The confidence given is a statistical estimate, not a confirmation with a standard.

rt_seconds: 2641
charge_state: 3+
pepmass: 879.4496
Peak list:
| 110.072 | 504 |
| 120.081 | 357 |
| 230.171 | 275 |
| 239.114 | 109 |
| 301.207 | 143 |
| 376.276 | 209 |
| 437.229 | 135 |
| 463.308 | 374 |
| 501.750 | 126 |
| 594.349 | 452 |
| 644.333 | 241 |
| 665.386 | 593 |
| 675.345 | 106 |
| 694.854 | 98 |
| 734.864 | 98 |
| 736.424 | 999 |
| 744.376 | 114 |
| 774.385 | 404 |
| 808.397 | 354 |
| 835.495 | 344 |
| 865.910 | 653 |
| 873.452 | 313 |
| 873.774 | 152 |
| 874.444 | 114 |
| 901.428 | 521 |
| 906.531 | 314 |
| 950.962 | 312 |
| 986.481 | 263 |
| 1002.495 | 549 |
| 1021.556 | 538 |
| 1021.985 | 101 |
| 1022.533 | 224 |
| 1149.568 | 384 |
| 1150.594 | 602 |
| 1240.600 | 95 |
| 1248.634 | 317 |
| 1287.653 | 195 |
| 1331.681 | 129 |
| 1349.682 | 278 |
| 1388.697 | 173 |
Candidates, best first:
1. [TMT6plex]-ATGEADVEFVTHEDAVAAMSK[TMT6plex] - 0.99
Mods: a TMT 6/10/11-plex tag on the N-terminus and a TMT 6/10/11-plex tag on K21; Calculated mass: 2635.3205 Da; Precursor error: +2.4 ppm; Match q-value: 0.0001
Ions assigned:
110.072 → imm(H)
120.081 → imm(F)
230.171 → intact tag
239.114 → TH internal
301.207 → b1
376.276 → y1
463.308 → y2
594.349 → y3
644.333 → y10(2+)
665.386 → y4
694.854 → y11(2+)
734.864 → b12-18(2+)
736.424 → y5
774.385 → b6
808.397 → b13(2+)
835.495 → y6
865.910 → b14(2+)
873.452 → b7
873.774 → prec-17(3+)
901.428 → b15(2+)
906.531 → y7
950.962 → b16(2+)
986.481 → b17(2+)
1002.495 → b8
1021.556 → y8
1149.568 → b9
1150.594 → y9
1248.634 → b10
1287.653 → y10
1331.681 → b11-18
1349.682 → b11
1388.697 → y11

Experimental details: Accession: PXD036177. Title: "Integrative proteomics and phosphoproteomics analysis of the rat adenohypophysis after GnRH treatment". The material is from Rattus norvegicus. Experimental condition: material: adenohypophysis; multiplexed conditions: negative control and GnRH (gonadorelin) treated. Proteolytic enzyme: trypsin. The peptide ions were fragmented by HCD; the mass spectrometer was Q Exactive HF.